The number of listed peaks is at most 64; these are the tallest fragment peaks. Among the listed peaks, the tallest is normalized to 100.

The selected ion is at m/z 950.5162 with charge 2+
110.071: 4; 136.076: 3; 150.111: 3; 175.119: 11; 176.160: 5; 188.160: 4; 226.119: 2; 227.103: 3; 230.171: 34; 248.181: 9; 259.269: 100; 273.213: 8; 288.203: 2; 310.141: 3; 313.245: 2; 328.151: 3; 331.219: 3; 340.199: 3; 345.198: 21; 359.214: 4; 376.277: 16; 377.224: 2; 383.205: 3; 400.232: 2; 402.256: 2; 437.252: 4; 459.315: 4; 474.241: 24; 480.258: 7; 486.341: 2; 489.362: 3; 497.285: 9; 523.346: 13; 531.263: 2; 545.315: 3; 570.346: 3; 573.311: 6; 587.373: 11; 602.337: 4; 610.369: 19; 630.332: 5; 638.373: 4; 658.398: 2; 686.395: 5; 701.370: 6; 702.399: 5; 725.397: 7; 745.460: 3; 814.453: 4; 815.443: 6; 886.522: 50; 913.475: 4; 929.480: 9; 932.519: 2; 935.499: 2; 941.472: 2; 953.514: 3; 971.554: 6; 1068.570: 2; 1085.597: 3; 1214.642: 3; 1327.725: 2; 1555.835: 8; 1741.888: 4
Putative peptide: (tmt)-N(deam)EVIENPETIATAIR (confidence 0.99)
PTMs: a TMT 6/10/11-plex tag on the N-terminus and deamidation on N1
Precursor mass error: +1.4 ppm
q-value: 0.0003
Precursor neutral mass: 1899.018 Da
Annotation:
y1 175.12
tag ion 230.17
y2 288.20
internal PET-H2O 310.14
internal PET 328.15
b1 345.20
b2 474.24
a3 545.32
b3 573.31
a4 658.40
b4 686.40
y7 745.46
b5 815.44
b6 929.48
y9 971.55
y10-NH3 1068.57
y10 1085.60
y11 1214.64
y12 1327.73
y14 1555.84

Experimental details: Biological source: Bacillus subtilis PY79. Experimental condition: strain: PY79; material: mature spores; extract: high pH reversed-phase peptide fraction; fraction: 1. The digest was prepared with trypsin. These spectra were measured on Orbitrap Fusion.